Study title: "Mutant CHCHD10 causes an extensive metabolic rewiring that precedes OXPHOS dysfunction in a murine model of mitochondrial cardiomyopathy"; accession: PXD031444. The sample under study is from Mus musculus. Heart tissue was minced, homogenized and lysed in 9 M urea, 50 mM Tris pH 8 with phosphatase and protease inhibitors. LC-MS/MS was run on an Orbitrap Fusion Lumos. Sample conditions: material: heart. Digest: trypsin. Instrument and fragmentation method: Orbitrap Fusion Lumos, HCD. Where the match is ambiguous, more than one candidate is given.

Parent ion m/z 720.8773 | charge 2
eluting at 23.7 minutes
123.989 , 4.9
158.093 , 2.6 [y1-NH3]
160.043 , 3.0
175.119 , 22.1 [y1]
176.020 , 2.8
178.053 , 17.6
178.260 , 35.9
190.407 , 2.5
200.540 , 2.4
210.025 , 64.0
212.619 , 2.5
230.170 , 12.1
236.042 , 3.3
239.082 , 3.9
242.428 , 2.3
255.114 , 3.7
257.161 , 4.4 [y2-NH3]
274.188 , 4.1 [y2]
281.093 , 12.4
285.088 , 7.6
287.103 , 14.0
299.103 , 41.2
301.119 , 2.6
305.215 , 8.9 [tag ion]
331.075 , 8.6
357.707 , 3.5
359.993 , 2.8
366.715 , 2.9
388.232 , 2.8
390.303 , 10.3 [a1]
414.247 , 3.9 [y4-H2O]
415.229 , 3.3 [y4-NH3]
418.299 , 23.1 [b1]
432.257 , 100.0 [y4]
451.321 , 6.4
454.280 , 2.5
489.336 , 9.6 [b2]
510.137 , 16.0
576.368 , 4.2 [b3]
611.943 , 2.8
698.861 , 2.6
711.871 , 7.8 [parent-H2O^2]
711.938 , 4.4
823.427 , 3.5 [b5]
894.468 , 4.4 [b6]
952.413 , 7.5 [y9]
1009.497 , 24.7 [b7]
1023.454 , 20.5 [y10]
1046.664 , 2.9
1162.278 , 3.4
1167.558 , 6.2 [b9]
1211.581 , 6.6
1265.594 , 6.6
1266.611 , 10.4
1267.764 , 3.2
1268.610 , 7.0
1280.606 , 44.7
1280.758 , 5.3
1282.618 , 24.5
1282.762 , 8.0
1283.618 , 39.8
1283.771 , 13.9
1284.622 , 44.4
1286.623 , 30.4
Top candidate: [TMTpro]-LASC[Carbamidomethyl]SADGTVR
ID confidence: very strong, 99%
Molecular formula: C52[13C]7H102N16[15N]2O21S
Calculated monoisotopic mass: 1439.7363 Da
Precursor error: +2.6 ppm
Share of listed intensity explained: 33%
Bonds covered: 8 of 10
Order not shown by the fragments: C4-S5, G8-T9